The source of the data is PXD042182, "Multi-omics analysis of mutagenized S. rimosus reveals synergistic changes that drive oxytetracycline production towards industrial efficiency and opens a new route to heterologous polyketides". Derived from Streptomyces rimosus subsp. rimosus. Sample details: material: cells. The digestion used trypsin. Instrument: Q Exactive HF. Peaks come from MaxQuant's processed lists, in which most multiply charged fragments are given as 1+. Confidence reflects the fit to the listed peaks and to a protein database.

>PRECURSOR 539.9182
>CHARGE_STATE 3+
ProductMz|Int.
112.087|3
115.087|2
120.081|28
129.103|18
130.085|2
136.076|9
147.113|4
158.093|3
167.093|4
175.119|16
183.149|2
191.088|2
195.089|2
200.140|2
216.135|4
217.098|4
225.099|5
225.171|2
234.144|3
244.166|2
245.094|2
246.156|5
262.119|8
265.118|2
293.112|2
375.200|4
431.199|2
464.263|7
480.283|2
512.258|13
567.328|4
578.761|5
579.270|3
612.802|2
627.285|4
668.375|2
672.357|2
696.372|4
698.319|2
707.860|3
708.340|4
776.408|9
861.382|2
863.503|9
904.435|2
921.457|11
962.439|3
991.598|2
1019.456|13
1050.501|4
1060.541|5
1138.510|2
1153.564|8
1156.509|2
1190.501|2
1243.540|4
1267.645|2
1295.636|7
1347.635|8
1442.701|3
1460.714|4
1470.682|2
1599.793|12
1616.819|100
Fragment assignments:
175.119,y1 +R
246.156,y2 +A
512.258,y4 +HE
627.285,y5 +D
698.319,y6 +A
861.382,y7 +Y
431.199,y7^2+
962.439,y8 +T
1019.456,y9 +G
1156.509,y10 +H
578.761,y10^2+
1470.682,y13 +NLS
262.119,b2 +FN
375.200,b3 +L
1243.540,b11
158.093,y1-NH3
1138.510,y10-H2O
245.094,b2-NH3
112.087,immonium R-NH3
120.081,immonium F
136.076,immonium Y
Suggested sequence: FNLSHGTYADHEAR (0.99)
PTMs: none | Formula: C70H100N22O23 | Calculated mass: 1616.7332 Da | Intensity explained: 31% | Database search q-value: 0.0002 | Protein: Pyruvate kinase (pyk2, A0ABY3Z8J8) | Position in protein: 33-46 | Neutral mass: 1616.733 Da